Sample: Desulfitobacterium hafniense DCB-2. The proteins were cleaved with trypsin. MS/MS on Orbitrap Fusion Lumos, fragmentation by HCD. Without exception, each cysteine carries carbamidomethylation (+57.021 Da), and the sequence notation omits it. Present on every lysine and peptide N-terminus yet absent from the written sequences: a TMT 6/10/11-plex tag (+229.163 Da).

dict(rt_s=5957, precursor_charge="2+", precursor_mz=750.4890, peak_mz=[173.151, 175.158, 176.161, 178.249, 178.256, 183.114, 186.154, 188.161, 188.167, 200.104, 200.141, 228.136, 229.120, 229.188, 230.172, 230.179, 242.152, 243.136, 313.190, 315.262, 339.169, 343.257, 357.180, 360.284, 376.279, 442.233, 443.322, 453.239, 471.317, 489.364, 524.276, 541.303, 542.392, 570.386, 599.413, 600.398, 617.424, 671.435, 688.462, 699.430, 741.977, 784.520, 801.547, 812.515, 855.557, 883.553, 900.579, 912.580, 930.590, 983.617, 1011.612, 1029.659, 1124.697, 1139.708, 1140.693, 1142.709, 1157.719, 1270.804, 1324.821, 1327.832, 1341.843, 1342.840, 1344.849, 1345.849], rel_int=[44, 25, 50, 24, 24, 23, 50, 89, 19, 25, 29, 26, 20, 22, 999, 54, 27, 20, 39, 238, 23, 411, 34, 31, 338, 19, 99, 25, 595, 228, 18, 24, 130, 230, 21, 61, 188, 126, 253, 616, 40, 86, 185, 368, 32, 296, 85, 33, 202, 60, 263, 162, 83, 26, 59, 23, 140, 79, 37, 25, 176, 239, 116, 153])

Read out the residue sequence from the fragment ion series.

The precursor sits at m/z 750.4890 with charge 2+, so the neutral mass is 1498.963 Da.

y-ion series, C-terminus onward, starting at 19.018 (water plus a proton):
y1 376.279: +357.261 = K(+229.16)
y2 489.364: +113.085 = L/I
y3 617.424: +128.060 = Q
y4 688.462: +71.038 = A
y5 801.547: +113.085 = L/I
y6 930.590: +129.043 = E
y7 1029.659: +99.069 = V
y8 1157.719: +128.060 = Q
From: last y ion; to: whole peptide (MH+); difference: 342.25 = L/I with the terminal +229.16

b ions, from the N-terminus, starting at a proton (1.007):
b1 343.257: +342.250 = L/I with the terminal +229.16
b2 471.317: +128.060 = Q
b3 570.386: +99.069 = V
b4 699.430: +129.044 = E
b5 812.515: +113.085 = L/I
b6 883.553: +71.038 = A
b7 1011.612: +128.059 = Q
b8 1124.697: +113.085 = L/I
Between the last b ion and the whole peptide (MH+ - H2O): 357.26 = K(+229.16)

The peptide matched here is LQVELAQLK; its mass is calculated as 1498.949 Da. Telling L from I takes more than these masses.

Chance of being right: 99%
Annotation: 376.279 is y1, 489.364 is y2, 617.424 is y3, 688.462 is y4, 801.547 is y5, 930.590 is y6, 1029.659 is y7, 1157.719 is y8, 343.257 is b1, 471.317 is b2, 570.386 is b3, 699.430 is b4, 812.515 is b5, 883.553 is b6, 1011.612 is b7, 1124.697 is b8, 599.413 is y3-H2O, 600.398 is y3-NH3, 671.435 is y4-NH3, 784.520 is y5-NH3, 912.580 is y6-H2O, 1139.708 is y8-H2O, 1140.693 is y8-NH3, 315.262 is a1, 443.322 is a2, 542.392 is a3, 855.557 is a6, 983.617 is a7, 741.977 is precursor-NH3²⁺, 200.104 is int. AQ, 200.141 is int. QV-CO, 228.136 is int. QV, 229.120 is int. VE, 242.152 is int. QL, 243.136 is int. EL, 313.190 is int. LAQ, 339.169 is int. QVE-H2O, 357.180 is int. QVE, 442.233 is int. ELAQ, 230.172 is intact tag